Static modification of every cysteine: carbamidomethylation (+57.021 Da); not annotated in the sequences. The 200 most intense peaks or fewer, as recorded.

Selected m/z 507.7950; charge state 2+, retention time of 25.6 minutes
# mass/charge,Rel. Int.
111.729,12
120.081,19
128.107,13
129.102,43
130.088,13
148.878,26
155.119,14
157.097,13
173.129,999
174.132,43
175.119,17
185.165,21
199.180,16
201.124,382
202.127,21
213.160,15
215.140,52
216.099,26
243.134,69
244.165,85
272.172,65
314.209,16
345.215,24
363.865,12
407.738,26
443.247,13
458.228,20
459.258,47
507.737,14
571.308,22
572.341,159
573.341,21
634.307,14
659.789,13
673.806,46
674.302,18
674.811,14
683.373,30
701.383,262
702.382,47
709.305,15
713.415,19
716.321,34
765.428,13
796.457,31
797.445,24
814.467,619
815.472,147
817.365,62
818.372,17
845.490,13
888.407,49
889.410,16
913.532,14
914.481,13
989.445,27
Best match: TVIEINTPK
Probability: 0.99
Alternative assignments: none close
Mods: none | Calculated monoisotopic mass: 1013.5757 Da | Precursor error: -0.3 ppm | Intensity explained: 84% | Cleavages seen: 7 of 8 | Protein: Collagen alpha-1(XI) chain (COL11A1, P12107) | Taxon: Homo sapiens | Measured neutral mass: 1013.575 Da | Order not fixed by the main ion series: P8-K9
Identified fragments: 173.129 a2, 814.467 y7, 201.124 b2, 701.383 y6, 572.341 y5, 815.472 y7 M+1, 244.165 y2, 243.134 IE internal, 215.140 IE-CO internal, 459.258 y4, 702.382 y6 M+1, 174.132 a2 M+1, 129.102 y1-H2O, 796.457 y7-H2O, 683.373 y6-H2O, 216.099 NT internal, 407.738 y7(2+), 345.215 y3, 797.445 y7-NH3, 185.165 VI-CO internal, 573.341 y5 M+1, 202.127 b2 M+1, 458.228 EINT internal, 314.209 b3, 213.160 VI internal, 913.532 y8, 130.088 y1-NH3, 443.247 b4

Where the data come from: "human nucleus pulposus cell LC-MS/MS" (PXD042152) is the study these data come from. Species of origin: Homo sapiens. Recorded for this sample: material: nucleus pulposus cells; treatment: antibody immunoprecipitation; extract: co-immunoprecipitate, SDS-PAGE in-gel digest. Cleavage enzyme: trypsin. Instrument = Q Exactive; fragmentation = HCD.